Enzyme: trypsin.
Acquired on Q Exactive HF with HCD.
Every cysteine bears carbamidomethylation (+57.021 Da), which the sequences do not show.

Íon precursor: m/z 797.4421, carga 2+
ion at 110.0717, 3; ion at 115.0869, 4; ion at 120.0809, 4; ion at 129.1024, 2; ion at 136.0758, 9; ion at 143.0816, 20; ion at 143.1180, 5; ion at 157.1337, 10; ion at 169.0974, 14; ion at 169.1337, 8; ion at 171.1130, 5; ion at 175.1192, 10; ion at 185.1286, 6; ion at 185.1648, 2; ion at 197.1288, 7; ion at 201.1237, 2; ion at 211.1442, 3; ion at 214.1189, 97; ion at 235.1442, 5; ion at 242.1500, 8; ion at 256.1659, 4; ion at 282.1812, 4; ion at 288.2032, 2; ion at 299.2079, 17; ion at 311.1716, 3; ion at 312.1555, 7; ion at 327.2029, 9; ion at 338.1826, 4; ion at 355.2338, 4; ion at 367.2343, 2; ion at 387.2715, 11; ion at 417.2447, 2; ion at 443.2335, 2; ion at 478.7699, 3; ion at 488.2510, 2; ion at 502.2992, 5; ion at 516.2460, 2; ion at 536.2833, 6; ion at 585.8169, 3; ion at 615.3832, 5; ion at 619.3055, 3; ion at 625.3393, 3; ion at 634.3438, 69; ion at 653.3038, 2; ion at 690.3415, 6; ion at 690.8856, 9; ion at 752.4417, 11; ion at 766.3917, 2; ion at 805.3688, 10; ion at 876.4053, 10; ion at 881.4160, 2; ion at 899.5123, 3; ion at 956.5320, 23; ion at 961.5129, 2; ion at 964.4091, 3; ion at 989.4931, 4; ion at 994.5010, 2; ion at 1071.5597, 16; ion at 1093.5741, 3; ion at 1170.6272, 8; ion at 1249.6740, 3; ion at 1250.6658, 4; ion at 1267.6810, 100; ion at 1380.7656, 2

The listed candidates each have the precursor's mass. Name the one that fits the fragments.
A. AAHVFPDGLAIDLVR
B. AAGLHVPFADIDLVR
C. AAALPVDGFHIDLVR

C (AAALPVDGFHIDLVR).

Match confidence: 0.99
Matched peaks: 1267.68 y11, 214.12 b3, 634.34 y11^2, 956.53 y8, 143.08 b2, 299.21 a4, 1071.56 y9, 752.44 y6, 387.27 y3, 175.12 y1, 157.13 int(AL-28), 690.89 y12^2, 327.20 b4, 169.13 int(PV-28), 1170.63 y10, 312.16 int(PVD), 197.13 int(PV), 185.13 int(AL), 536.28 y9^2, 502.30 y4, 615.38 y5, 282.18 int(ALP), 115.09 a2, 256.17 int(AAL), 120.08 F immonium, 211.14 int(LP), 899.51 y7, 1249.67 y11-18, 110.07 H immonium, 585.82 y10^2, 625.34 y11-18^2, 478.77 y8^2, 653.30 int(PVDGFH), 1380.77 y12, 516.25 int(PVDGF)